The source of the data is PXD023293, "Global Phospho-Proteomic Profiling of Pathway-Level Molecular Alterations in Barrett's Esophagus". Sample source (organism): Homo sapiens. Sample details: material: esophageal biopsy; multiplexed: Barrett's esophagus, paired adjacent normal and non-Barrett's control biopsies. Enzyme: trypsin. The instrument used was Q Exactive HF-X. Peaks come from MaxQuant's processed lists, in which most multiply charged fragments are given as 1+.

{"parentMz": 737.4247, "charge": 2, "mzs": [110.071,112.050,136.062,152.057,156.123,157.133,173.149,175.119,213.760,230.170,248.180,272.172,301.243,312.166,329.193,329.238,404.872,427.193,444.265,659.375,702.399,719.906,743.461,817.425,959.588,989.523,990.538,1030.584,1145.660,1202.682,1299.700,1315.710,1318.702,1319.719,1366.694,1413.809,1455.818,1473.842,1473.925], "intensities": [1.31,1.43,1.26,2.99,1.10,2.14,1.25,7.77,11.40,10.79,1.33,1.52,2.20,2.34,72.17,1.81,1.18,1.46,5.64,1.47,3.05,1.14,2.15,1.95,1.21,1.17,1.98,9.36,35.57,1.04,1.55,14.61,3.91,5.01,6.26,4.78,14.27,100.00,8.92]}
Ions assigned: 175.119 y1, 230.170 cleaved tag, 272.172 y2, 301.243 a1, 312.166 y3-NH3, 329.193 y3, 329.238 b1, 427.193 y4-NH3, 444.265 b2, 959.588 b5, 1030.584 y8, 1145.660 b7, 1202.682 b8, 1473.842 prec
Assignment: [TMT6plex]-VDK[TMT6plex]SAADGPR (99%)
Modifications: a TMT 6/10/11-plex tag on the N-terminus and a TMT 6/10/11-plex tag on K3
Monoisotopic mass: 1472.8353 Da
Precursor error: -0.3 ppm
Explained intensity: 72%
Cleavages seen: 6 of 9
Organism: Homo sapiens
Measured neutral mass: 1472.835 Da